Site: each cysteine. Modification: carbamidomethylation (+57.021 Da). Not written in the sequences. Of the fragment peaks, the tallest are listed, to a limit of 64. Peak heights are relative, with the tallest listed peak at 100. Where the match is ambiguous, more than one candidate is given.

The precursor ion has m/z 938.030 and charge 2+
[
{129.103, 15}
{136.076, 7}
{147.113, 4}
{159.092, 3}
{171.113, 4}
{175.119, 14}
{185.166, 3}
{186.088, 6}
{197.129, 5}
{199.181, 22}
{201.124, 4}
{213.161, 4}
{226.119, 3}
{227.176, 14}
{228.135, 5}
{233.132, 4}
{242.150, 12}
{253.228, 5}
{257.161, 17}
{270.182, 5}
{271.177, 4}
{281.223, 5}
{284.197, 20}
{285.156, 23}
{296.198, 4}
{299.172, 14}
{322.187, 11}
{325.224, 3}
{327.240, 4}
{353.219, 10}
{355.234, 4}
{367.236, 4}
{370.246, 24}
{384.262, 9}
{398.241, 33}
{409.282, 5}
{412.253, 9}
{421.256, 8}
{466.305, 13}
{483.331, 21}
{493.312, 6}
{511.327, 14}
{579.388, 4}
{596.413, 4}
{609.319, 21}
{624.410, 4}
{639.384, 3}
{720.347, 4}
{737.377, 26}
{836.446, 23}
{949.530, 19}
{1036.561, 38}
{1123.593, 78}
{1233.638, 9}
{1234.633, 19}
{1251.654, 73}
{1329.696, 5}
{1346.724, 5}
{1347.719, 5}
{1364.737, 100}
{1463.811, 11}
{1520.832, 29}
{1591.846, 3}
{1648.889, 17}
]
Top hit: ILGAGVLQSSLVQGMVFR [99%]
Mods: none | Molecular formula: C84H143N23O23S | Intensity explained: 83% | Backbone bonds with an ion: 15 of 17 | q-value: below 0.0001 | Source protein: T-complex protein 1 subunit theta (DPMN_046421, A0A9D4I0I3) | Position in protein: 153-170 | Protein's organism: Dreissena polymorpha | Precursor neutral mass: 1874.045 Da | Stretches of unproven order: G14-M15
Fragment assignments: internal LG 171.11 | y1 175.12 | internal VL-CO 185.17 | internal QG 186.09 | a2 199.18 | internal SL 201.12 | internal VL 213.16 | b2 227.18 | internal VQ 228.14 | internal LQ 242.15 | internal GVL 270.18 | b3 284.20 | internal VQG 285.16 | internal LGAG 299.17 | y2 322.19 | a4 327.24 | b4 355.23 | a5 384.26 | internal GVLQ 398.24 | b5 412.25 | y3 421.26 | a6 483.33 | b6-H2O 493.31 | b6 511.33 | a7 596.41 | y5 609.32 | b7 624.41 | y6-NH3 720.35 | y6 737.38 | y7 836.45 | y8 949.53 | y9 1036.56 | y10 1123.59 | y11-H2O 1233.64 | y11-NH3 1234.63 | y11 1251.65 | y12-H2O 1346.72 | y12-NH3 1347.72 | y12 1364.74 | y13 1463.81 | y14 1520.83 | y16 1648.89

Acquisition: In terms of species, the sample is from Dreissena polymorpha. The proteins were cleaved with trypsin. MS instrument: Q Exactive.